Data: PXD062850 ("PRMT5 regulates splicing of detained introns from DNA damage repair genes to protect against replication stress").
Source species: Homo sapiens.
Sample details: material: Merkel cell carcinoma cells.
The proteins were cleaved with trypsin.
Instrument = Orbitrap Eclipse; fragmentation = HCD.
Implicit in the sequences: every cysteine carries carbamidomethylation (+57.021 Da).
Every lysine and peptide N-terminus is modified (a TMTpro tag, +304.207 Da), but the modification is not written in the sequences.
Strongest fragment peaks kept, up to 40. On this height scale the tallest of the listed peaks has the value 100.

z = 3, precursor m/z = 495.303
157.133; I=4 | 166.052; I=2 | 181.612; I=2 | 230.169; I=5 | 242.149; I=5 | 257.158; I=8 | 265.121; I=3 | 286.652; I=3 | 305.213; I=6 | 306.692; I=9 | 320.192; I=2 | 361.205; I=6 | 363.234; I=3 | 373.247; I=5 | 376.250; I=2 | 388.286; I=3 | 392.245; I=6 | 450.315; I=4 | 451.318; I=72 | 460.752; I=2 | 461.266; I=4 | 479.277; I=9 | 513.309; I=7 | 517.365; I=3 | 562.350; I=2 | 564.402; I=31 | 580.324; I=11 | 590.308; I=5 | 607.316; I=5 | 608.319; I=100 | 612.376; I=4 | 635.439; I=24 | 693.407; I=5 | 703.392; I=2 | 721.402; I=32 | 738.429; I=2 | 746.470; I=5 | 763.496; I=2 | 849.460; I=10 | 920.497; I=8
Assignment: SSELQAIK (confidence 99%)
Modified residues: only the fixed ones; Calculated mass: 1482.8903 Da; Share of listed intensity explained: 79%; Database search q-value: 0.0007; From protein: RNA-binding protein Raly (RALY, Q9UKM9); Protein's organism: Homo sapiens; Observed mass: 1482.887 Da; Stretches of unproven order: none
Peak identities:
242.149 internal LQ
305.213 cleaved tag
392.245 b1
451.318 y1
461.266 b2-H2O
479.277 b2
564.402 y2
580.324 a3
590.308 b3-H2O
608.319 b3
635.439 y3
693.407 a4
703.392 b4-H2O
721.402 b4
746.470 y4-NH3
763.496 y4
849.460 b5
920.497 b6